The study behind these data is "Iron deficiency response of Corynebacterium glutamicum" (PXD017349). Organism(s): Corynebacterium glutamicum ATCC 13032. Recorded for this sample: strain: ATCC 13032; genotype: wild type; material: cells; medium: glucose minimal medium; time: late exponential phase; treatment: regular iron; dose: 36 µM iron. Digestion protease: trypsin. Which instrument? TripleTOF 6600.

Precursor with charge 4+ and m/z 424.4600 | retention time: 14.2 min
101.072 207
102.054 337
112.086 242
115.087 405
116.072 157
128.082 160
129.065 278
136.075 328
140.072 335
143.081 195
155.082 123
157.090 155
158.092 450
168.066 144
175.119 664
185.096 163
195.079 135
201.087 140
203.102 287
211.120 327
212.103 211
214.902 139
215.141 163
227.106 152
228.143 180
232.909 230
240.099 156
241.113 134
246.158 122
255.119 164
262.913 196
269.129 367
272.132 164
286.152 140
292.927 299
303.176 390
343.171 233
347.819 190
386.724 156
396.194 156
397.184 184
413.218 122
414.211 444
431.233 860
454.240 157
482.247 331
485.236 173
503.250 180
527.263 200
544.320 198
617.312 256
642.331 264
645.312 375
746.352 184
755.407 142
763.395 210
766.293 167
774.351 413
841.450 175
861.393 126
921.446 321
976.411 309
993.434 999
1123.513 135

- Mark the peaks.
  y1 +R (175.119), y2 +Q (303.176), y3 +Q (431.233), y4 +L (544.320), b2 +AR (228.143), b3 +D (343.171), b6++ +RYE (396.194), b8 +SD (993.434), y1-NH3 (158.092), y2-NH3 (286.152), y3-NH3 (414.211), b2-NH3 (211.120), b4-NH3 (482.247), b5-NH3 (645.312), b6-NH3 (774.351), b7-NH3 (861.393), b8-NH3 (976.411), int RD (272.132), Imm-E (102.054), Imm-R-NH3 (112.086), Imm-Y (136.075)

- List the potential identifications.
  ARDRYESDSALQQR
Assignment confidence: 0.99

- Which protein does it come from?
  Thymidylate kinase (tmk, Q8NSC3), residues 149 to 162.